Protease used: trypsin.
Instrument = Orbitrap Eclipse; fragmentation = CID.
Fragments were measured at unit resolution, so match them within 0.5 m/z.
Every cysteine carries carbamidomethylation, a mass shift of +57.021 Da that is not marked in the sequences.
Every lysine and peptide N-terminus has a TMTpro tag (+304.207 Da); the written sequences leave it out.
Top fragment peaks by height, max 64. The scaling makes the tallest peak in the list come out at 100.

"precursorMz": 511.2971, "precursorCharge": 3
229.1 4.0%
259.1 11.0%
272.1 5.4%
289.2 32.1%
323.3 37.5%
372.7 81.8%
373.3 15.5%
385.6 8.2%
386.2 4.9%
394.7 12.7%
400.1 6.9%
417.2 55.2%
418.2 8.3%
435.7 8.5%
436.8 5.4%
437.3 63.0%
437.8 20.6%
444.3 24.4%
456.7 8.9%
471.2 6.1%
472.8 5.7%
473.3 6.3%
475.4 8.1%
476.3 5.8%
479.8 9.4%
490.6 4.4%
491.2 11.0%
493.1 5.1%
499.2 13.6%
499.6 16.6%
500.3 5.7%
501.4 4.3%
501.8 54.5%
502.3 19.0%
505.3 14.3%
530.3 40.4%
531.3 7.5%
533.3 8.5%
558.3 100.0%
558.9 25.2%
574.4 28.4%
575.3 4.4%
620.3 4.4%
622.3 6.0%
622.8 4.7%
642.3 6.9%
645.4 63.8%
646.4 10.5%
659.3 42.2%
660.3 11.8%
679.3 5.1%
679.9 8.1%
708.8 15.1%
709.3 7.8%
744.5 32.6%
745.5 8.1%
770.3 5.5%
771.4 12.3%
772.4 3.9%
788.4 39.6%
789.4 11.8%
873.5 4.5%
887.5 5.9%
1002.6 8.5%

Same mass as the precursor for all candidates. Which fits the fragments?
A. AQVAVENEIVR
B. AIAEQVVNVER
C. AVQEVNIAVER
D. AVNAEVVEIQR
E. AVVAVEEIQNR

E

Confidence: confident, 99%
Annotation: y2-NH3 = 272.1, y2 = 289.2, b4^2 = 323.3, b5^2 = 372.7, y6^2 = 394.7, y3-NH3 = 400.1, y3 = 417.2, y3 M+1 = 418.2, b6^2 = 437.3, y7^2 = 444.3, b2 = 475.4, y8^2 = 479.8, b7^2 = 501.8, precursor-H2O^3 = 505.3, y4 = 530.3, y4 M+1 = 531.3, b8^2 = 558.3, b3 = 574.4, b3 M+1 = 575.3, b9^2 = 622.3, y5-NH3 = 642.3, b4 = 645.4, b4 M+1 = 646.4, y5 = 659.3, y5 M+1 = 660.3, b10^2 = 679.3, b5 = 744.5, b5 M+1 = 745.5, y6-H2O = 770.3, y6-NH3 = 771.4, y6-NH3 M+1 = 772.4, y6 = 788.4, y6 M+1 = 789.4, b6 = 873.5, y7 = 887.5, b7 = 1002.6